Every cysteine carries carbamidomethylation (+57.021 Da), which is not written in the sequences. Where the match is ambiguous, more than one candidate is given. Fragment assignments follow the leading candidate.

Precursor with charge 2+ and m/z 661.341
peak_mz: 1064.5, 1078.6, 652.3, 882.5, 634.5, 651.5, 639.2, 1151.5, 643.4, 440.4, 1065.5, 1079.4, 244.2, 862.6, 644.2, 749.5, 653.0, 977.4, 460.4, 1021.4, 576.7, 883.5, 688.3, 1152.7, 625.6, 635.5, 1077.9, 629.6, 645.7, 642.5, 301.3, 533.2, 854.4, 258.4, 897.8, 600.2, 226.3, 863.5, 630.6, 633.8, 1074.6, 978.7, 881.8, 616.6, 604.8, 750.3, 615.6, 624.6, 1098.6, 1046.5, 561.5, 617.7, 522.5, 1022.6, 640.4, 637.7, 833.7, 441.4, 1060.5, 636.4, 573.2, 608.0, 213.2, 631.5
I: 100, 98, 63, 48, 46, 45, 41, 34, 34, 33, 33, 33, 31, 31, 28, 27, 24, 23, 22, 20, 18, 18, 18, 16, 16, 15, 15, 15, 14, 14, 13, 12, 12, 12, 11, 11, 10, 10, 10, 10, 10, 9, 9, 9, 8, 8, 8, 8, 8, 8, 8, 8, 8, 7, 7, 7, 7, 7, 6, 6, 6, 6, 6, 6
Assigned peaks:
ion	m/z
y2	244.2
y6	634.5
b10	1078.6
y2-H2O	226.3
b10-H2O	1060.5
y4 or b4	460.4
y8 or b8	862.6
precursor-H2O²⁺	652.3
y6 13C	635.5
b10 13C	1079.4
First choice: KHPPVESSDTPK, 90%
Chemical formula: C57H92N16O20
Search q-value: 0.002
Protein: DNA (cytosine-5)-methyltransferase 3A (Dnmt3a, O88508)
Taxon: Mus musculus
Measured neutral mass: 1320.667 Da

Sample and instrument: The material is from Mus musculus. The digesting enzyme was trypsin. The spectra were recorded on LTQ Orbitrap. Low-resolution MS/MS; allow 0.5 m/z on fragment masses.